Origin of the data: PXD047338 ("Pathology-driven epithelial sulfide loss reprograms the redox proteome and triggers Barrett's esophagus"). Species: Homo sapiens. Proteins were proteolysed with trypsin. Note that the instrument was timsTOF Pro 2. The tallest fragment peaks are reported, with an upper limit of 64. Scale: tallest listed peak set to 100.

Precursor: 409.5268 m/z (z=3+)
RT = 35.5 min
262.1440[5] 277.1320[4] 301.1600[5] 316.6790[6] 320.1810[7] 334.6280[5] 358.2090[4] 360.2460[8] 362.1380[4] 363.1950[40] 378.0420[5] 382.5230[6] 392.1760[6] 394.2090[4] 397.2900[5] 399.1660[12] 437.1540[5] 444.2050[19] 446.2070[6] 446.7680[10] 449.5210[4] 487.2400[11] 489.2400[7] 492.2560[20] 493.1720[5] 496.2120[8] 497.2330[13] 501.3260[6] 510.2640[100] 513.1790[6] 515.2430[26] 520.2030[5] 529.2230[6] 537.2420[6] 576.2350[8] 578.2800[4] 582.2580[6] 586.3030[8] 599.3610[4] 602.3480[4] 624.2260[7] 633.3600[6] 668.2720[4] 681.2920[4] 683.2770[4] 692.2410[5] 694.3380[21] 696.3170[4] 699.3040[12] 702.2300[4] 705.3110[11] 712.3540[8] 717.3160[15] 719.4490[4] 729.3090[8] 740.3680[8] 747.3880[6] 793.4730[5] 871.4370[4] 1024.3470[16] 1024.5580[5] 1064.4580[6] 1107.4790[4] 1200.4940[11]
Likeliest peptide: KDAEAW(ox)FTSR, probability 40%
Observed mass: 1225.559 Da
Peaks accounted for:
y(3) +TSR 363.1950
y(4) +F 510.2640
b(4) 444.2050
b(5) +A 515.2430
b(6) +W(ox) 717.3160
y(4)-H2O 492.2560
b(5)-H2O 497.2330
b(6)-H2O 699.3040